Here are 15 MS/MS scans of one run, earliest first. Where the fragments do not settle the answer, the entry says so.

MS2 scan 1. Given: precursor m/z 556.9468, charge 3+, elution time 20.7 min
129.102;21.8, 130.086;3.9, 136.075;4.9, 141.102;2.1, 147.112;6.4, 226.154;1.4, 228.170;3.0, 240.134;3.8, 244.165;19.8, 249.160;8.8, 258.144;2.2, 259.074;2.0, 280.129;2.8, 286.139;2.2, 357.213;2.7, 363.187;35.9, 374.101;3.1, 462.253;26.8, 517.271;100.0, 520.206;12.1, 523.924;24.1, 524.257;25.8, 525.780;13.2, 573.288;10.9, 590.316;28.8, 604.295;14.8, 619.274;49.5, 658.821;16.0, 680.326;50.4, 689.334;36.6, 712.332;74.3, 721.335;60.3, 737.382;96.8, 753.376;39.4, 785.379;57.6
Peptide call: VKEM(+15.99)DQK(+57.02)FQVSEK - 70%
Observed mass: 1667.819 Da
Peak assignments: 129.102 (y1-18), 130.086 (y1-17), 147.112 (y1), 228.170 (b2), 258.144 (y2-18), 357.213 (b3), 363.187 (y3), 462.253 (y4), 517.271 (y8-17(2+)), 520.206 (int. KEM(+15.99)D), 523.924 (y12(3+)), 524.257 (y12(3+) isotope), 525.780 (y8(2+)), 573.288 (y5-17), 590.316 (y5), 604.295 (b9(2+)), 619.274 (b5), 689.334 (y11-64(2+)), 712.332 (y11-18(2+)), 721.335 (y11(2+)), 737.382 (y6), 785.379 (y12(2+))

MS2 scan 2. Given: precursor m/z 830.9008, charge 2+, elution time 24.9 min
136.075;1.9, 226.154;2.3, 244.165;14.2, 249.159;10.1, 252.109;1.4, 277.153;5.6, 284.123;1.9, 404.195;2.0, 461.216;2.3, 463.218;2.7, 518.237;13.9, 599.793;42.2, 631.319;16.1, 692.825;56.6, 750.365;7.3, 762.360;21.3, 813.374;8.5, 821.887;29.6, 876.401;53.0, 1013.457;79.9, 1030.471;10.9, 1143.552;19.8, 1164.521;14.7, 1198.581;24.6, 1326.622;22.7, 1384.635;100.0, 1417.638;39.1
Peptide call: YIADK(+57.02)HNMLGGC(+57.02)PK - 70%
Observed mass: 1659.787 Da
Peak assignments: 136.075 (Y immonium), 226.154 (y2-18), 244.165 (y2), 249.159 (a2), 252.109 (int. HN), 277.153 (b2), 404.195 (y3), 461.216 (y4), 463.218 (b4), 518.237 (y5), 599.793 (y10(2+)), 631.319 (y6), 692.825 (y12(2+)), 762.360 (y7), 821.887 (p-18(2+)), 876.401 (y8), 1013.457 (y9), 1030.471 (b8), 1143.552 (b9), 1198.581 (y10), 1384.635 (y12), 1417.638 (b12)

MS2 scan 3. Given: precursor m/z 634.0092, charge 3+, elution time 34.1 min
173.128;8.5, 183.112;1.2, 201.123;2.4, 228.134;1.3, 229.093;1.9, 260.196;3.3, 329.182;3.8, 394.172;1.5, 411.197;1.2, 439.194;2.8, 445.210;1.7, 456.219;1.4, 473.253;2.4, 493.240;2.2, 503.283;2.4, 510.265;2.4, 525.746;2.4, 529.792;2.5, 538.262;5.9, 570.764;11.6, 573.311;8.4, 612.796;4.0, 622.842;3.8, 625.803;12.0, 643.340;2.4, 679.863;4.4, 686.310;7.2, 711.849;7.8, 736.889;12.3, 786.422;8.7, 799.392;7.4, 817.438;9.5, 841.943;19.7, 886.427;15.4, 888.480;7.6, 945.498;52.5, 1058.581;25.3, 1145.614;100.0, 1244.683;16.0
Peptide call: TVQVNNVSLGAK(+57.02)EQDIK - 65%; alternatively TVQVNNVSLGAKE(+57.02)QDIK - 10%
The fragments leave the site open.
Observed mass: 1899.006 Da
Peak assignments, assuming the first: 173.128 (a2), 183.112 (b2-18), 201.123 (b2), 228.134 (int. VQ), 229.093 (int. NN), 260.196 (y2), 329.182 (b3), 456.219 (int. QVNN), 473.253 (y8(2+)), 503.283 (y4), 529.792 (y9(2+)), 573.311 (y10(2+)), 622.842 (y11(2+)), 679.863 (y12(2+)), 736.889 (y13(2+)), 786.422 (y14(2+)), 817.438 (y6), 841.943 (y15-17(2+)), 888.480 (y7), 945.498 (y8), 1058.581 (y9), 1145.614 (y10), 1244.683 (y11)

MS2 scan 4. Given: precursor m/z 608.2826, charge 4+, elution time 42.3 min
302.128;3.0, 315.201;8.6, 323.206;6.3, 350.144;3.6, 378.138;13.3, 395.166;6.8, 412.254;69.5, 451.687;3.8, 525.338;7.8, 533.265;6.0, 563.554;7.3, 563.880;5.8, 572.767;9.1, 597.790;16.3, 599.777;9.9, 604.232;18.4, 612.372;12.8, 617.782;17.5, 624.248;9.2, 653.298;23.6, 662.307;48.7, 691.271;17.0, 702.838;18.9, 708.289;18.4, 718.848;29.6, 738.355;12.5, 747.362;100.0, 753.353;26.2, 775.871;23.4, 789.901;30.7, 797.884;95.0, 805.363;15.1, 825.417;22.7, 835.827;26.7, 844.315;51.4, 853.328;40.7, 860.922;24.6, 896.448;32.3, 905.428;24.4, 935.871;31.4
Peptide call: QEHPESQTGIEESTNLSLPPKA, carrying a calcium ion in place of two protons (+37.947 Da) at an undetermined site - 90%
Protein match: Nucleic acid binding protein (LOC102601596, M1CKN2) | Observed mass: 2429.101 Da
Peak assignments: 302.128 (b5-18(2+)), 315.201 (y3), 323.206 (int. PPK), 378.138 (b3-17), 395.166 (b3), 412.254 (y4), 525.338 (y5), 597.790 (y11(2+)), 604.232 (b5-17), 612.372 (y6), 653.298 (y12-18(2+)), 662.307 (y12(2+)), 691.271 (b6-17), 708.289 (b6), 718.848 (y13(2+)), 738.355 (y14-18(2+)), 747.362 (y14(2+)), 797.884 (y15(2+)), 853.328 (b15(2+)), 905.428 (y17(2+))

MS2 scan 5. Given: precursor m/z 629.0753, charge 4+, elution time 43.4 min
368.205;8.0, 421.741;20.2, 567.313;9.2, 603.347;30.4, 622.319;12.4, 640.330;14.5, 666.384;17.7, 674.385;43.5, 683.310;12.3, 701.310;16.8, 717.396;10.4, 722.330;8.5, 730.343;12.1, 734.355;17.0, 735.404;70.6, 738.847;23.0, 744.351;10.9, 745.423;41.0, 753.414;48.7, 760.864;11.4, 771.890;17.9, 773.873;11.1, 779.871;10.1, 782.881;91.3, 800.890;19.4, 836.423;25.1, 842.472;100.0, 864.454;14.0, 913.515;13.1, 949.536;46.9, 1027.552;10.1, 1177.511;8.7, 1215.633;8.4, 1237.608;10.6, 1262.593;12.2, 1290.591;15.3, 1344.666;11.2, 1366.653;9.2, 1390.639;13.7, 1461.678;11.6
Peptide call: LPPTASVSPVPTESTNAPAAGSAIQK with a sodium ion in place of a proton (+21.982 Da) (unlocalised) - 90%
Protein match: Nucleic acid binding protein (LOC102601596, M1CKN2) | Observed mass: 2512.272 Da
Peak assignments: 421.741 (y9(2+)), 567.313 (b6), 603.347 (y6), 666.384 (b7), 674.385 (y7), 734.355 (y15(2+)), 735.404 (b8-18), 745.423 (y8), 753.414 (b8), 773.873 (y16-18(2+)), 782.881 (y16(2+)), 842.472 (y9), 913.515 (y10), 949.536 (b10), 1027.552 (y11), 1215.633 (y13), 1366.653 (y14)

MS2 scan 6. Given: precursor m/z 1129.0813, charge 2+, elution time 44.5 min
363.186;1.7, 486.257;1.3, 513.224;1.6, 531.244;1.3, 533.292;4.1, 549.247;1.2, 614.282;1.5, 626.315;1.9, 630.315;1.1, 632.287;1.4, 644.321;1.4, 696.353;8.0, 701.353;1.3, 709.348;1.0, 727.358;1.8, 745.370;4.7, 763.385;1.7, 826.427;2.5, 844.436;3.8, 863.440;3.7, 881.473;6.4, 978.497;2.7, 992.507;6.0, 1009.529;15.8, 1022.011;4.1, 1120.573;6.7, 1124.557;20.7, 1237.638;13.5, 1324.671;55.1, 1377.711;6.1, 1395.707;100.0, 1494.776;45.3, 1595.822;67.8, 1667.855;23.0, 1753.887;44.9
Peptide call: ITSTTSATVASLDQK(+57.02)YGLSEK - 75%
Observed mass: 2256.148 Da
Peak assignments: 363.186 (y3), 486.257 (b5-18), 533.292 (y5), 644.321 (b7-18), 696.353 (y6), 745.370 (b8-18), 763.385 (b8), 844.436 (b9-18), 881.473 (y7), 978.497 (y18(2+)), 992.507 (y8-17), 1009.529 (y8), 1022.011 (y19(2+)), 1120.573 (p-17(2+)), 1124.557 (y9), 1237.638 (y10), 1324.671 (y11), 1395.707 (y12), 1494.776 (y13), 1595.822 (y14), 1753.887 (y16)

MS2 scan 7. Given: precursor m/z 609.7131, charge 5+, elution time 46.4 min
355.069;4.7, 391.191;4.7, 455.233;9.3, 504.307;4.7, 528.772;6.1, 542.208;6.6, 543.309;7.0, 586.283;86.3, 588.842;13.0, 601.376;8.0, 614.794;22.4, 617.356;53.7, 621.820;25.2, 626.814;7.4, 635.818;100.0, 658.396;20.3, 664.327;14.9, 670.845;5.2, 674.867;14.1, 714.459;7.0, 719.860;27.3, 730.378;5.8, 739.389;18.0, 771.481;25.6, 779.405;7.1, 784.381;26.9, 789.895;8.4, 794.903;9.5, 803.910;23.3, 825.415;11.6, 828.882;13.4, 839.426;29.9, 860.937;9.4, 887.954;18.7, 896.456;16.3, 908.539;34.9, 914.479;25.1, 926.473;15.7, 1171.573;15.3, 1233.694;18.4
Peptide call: RKPQDHFFDVPAEEDPEVHLGQLK(+57.02)R - 65%
Observed mass: 3043.529 Da
Peak assignments: 391.191 (b9(3+)), 455.233 (b7(2+)), 504.307 (y8(2+)), 528.772 (b8(2+)), 542.208 (int. PAEED), 586.283 (b9(2+)), 601.376 (y4), 617.356 (y10(2+)), 626.814 (b10-18(2+)), 635.818 (b10(2+)), 658.396 (y5), 674.867 (y11(2+)), 719.860 (b12(2+)), 730.378 (y12-18(2+)), 739.389 (y12(2+)), 771.481 (y6), 784.381 (b13(2+)), 794.903 (y13-18(2+)), 803.910 (y13(2+)), 839.426 (y14(2+)), 887.954 (y15(2+)), 908.539 (y7), 1233.694 (y10)

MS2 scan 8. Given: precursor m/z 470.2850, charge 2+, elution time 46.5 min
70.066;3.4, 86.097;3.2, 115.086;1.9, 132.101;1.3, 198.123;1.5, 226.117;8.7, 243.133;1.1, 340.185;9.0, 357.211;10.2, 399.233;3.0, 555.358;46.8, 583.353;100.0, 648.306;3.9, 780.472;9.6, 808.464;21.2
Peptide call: RIEAIPQI - 60%
Observed mass: 938.555 Da
Peak assignments: 70.066 (P immonium), 86.097 (L/I immonium), 132.101 (y1), 198.123 (int. PQ-28), 226.117 (int. PQ), 243.133 (y2-17), 340.185 (y3-17), 357.211 (y3), 399.233 (b3), 555.358 (a5), 583.353 (b5), 780.472 (a7), 808.464 (b7)

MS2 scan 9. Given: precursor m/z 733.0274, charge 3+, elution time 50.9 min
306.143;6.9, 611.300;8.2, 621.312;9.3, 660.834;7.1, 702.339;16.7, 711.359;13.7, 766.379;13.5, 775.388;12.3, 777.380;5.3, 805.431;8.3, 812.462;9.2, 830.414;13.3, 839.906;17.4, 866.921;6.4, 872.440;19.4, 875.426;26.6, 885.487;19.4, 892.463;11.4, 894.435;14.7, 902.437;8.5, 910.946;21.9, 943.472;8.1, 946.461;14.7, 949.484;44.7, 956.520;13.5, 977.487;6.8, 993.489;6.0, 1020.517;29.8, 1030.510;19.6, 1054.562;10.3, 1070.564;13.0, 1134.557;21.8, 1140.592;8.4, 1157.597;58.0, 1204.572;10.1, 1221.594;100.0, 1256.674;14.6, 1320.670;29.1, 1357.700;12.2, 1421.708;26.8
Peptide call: SAFAAAEQTVSNAGSAIM(+15.99)K(+57.02)NR - 70%
Observed mass: 2196.060 Da
Peak assignments: 306.143 (b3), 611.300 (y11(2+)), 621.312 (y4), 660.834 (y12(2+)), 711.359 (y13(2+)), 766.379 (y14-18(2+)), 775.388 (y14(2+)), 805.431 (y6), 839.906 (y15(2+)), 866.921 (y16-17(2+)), 875.426 (y16(2+)), 885.487 (y8-64), 892.463 (y7), 902.437 (y17-17(2+)), 910.946 (y17(2+)), 946.461 (y18(2+)), 949.484 (y8), 956.520 (y9-64), 1020.517 (y9), 1070.564 (y10-64), 1134.557 (y10), 1157.597 (y11-64), 1204.572 (y11-17), 1221.594 (y11), 1320.670 (y12), 1421.708 (y13)

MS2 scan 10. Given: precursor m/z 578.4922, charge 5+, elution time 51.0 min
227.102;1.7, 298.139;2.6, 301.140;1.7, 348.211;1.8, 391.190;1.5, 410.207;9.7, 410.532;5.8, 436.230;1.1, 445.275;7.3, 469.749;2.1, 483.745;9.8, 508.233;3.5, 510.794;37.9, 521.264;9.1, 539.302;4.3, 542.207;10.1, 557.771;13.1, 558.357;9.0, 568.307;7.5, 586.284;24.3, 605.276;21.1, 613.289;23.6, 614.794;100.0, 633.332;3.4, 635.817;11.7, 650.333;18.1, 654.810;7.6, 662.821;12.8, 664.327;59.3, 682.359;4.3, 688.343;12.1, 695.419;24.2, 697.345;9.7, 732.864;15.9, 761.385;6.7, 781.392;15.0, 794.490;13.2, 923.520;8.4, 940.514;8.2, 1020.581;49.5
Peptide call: RK(+57.02)PQDHFFDVPAEEDPEVHLGQLK - 50%; alternatively RKPQD(+57.02)HFFDVPAEEDPEVHLGQLK - 10%; alternatively (+57.02)-RKPQDHFFDVPAEEDPEVHLGQLK - 10%
The fragments leave the site open.
Observed mass: 2887.425 Da
Peak assignments, assuming the first: 227.102 (int. PE), 298.139 (int. PAE), 348.211 (y6(2+)), 410.207 (b6(2+)), 436.230 (int. HLGQ), 445.275 (y4), 483.745 (b7(2+)), 510.794 (y9(2+)), 521.264 (y14(3+)), 542.207 (int. PAEED), 558.357 (y5), 568.307 (y10(2+)), 614.794 (b9(2+)), 633.332 (int. PEVHLG), 664.327 (b10(2+)), 682.359 (b5), 688.343 (y12-18(2+)), 695.419 (y6), 697.345 (y12(2+)), 732.864 (y13(2+)), 781.392 (y14(2+)), 794.490 (y7), 923.520 (y8), 1020.581 (y9)

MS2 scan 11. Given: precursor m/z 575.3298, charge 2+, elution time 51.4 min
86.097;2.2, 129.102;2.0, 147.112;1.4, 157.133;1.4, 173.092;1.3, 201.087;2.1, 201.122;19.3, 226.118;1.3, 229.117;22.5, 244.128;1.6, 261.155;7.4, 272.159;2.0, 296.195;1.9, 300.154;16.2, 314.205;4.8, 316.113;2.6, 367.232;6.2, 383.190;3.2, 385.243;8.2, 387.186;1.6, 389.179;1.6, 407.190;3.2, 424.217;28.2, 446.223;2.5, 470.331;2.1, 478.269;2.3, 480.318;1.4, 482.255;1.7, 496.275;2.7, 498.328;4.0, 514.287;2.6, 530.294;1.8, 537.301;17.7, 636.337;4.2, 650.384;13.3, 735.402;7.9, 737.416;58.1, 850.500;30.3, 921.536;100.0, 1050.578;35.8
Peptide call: VEALSLIYNK - 99%
Cleavages seen: 9 of 9 | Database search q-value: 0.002 | Protein match: Maltose/maltodextrin-binding periplasmic protein (malE, P0AEX9) | Observed mass: 1148.645 Da
Peak assignments: 86.097 (L/I immonium), 129.102 (y1-18), 147.112 (y1), 173.092 (int. EA-28), 201.087 (int. EA), 201.122 (a2), 229.117 (b2), 244.128 (y2-17), 261.155 (y2), 272.159 (a3), 296.195 (int. LSL-18), 300.154 (b3), 314.205 (int. LSL), 385.243 (int. ALSL), 407.190 (y3-17), 424.217 (y3), 482.255 (b5-18), 537.301 (y4), 650.384 (y5), 737.416 (y6), 850.500 (y7), 921.536 (y8), 1050.578 (y9)

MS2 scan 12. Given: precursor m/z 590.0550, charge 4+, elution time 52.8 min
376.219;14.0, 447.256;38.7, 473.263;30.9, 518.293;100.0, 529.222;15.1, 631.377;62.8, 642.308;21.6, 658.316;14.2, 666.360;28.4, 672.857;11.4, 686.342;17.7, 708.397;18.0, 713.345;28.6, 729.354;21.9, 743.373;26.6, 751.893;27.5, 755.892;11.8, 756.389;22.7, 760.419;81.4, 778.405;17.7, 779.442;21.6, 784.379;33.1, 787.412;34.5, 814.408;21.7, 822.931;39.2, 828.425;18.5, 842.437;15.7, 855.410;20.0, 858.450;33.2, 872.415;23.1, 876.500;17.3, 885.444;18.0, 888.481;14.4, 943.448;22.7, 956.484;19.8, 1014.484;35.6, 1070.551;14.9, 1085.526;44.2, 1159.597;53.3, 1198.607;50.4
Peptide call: GDVQELAAASAK(+57.02)GDVQELAAASAK - 70%
Observed mass: 2356.191 Da
Peak assignments: 376.219 (y4), 447.256 (y5), 518.293 (y6), 529.222 (b5), 631.377 (y7), 642.308 (b6), 672.857 (y13(2+)), 713.345 (b7), 743.373 (y15-17(2+)), 751.893 (y15(2+)), 756.389 (a8), 760.419 (y8), 778.405 (y16-18(2+)), 784.379 (b8), 787.412 (y16(2+)), 822.931 (y17(2+)), 858.450 (y18(2+)), 888.481 (y9), 1159.597 (y12), 1198.607 (b12)

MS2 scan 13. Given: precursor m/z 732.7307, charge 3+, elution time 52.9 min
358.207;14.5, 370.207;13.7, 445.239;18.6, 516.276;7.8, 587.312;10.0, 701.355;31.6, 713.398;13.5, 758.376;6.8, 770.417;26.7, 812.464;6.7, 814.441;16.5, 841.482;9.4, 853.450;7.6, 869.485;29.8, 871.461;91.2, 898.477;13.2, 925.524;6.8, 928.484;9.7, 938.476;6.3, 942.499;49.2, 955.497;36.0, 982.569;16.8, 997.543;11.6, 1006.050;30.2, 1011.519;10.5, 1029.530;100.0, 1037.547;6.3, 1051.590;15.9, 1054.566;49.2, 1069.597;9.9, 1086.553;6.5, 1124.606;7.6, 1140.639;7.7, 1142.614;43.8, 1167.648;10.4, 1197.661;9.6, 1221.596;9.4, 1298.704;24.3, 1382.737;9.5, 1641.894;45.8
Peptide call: GQPSK(+57.02)PFVGVLSAGINAASPNK - 65%
Observed mass: 2195.170 Da
Peak assignments: 358.207 (y3), 370.207 (int. PSK(+57.02)), 445.239 (y4), 516.276 (y5), 587.312 (y6), 701.355 (y7), 713.398 (int. PSK(+57.02)PFV), 814.441 (y8), 853.450 (y9-18), 871.461 (y9), 898.477 (b8), 938.476 (b9-17), 942.499 (y10), 955.497 (b9), 997.543 (y20-17(2+)), 1006.050 (y20(2+)), 1011.519 (y11-18), 1029.530 (y11), 1037.547 (b10-17), 1054.566 (b10), 1124.606 (y12-18), 1142.614 (y12), 1167.648 (b11), 1298.704 (y14), 1382.737 (b14), 1641.894 (y17)

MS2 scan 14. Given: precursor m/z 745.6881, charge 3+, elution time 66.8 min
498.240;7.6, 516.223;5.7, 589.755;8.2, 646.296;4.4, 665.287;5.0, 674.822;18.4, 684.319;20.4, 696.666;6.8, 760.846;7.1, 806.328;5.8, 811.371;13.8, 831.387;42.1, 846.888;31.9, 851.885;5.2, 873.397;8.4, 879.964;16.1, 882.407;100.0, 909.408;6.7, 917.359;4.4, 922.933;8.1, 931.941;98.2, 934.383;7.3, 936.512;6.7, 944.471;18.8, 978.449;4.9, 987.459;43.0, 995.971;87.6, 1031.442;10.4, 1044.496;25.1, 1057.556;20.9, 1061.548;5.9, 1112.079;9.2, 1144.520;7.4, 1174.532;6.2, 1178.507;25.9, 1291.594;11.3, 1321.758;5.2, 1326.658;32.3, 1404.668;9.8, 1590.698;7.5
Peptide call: FPQVAATGDGPDIIFWAHDR and a sodium ion in place of a proton (+21.982 Da), position not fixed by the fragments - 90%
Protein match: Maltose/maltodextrin-binding periplasmic protein (malE, P0AEX9) | Observed mass: 2234.042 Da
Peak assignments: 498.240 (y4), 684.319 (y5), 696.666 (y19(3+)), 760.846 (y13(2+)), 811.371 (y14(2+)), 831.387 (y6), 846.888 (y15(2+)), 873.397 (y16-18(2+)), 882.407 (y16(2+)), 909.408 (b9), 922.933 (y17-18(2+)), 931.941 (y17(2+)), 944.471 (y7), 987.459 (y18-17(2+)), 995.971 (y18(2+)), 1044.496 (y19(2+)), 1057.556 (y8), 1178.507 (b12), 1291.594 (b13), 1326.658 (y11), 1404.668 (b14)

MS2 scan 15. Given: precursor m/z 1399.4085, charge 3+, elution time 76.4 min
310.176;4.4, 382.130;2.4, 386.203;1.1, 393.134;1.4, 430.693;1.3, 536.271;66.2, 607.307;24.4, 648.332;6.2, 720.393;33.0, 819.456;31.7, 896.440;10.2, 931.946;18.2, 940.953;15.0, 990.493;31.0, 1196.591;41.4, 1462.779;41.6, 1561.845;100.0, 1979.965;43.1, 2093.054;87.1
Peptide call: SQVAYVTFK(+57.02)DPQSAETAVLLSGATIVDQSISIVLAPEYK - 30%; alternatively SQVAYVTFKD(+57.02)PQSAETAVLLSGATIVDQSISIVLAPEYK - 5%
The fragments leave the site open.
Observed mass: 4195.204 Da
Peak assignments, assuming the first: 310.176 (y2), 386.203 (b4), 536.271 (y4), 607.307 (y5), 648.332 (b6), 720.393 (y6), 819.456 (y7), 931.946 (b17-18(2+)), 940.953 (b17(2+)), 990.493 (b18(2+)), 1196.591 (b10), 1462.779 (y13), 1561.845 (y14), 1979.965 (b18), 2093.054 (b19)

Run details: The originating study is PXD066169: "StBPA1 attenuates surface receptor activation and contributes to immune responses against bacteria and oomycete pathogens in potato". The origin of the sample is Solanum tuberosum. Sample conditions: material: recombinant protein (GST-StBPA) in vitro kinase reaction; treatment: MBP-StBAK1 kinase domain. Protein cleavage by trypsin. Which instrument? Q Exactive.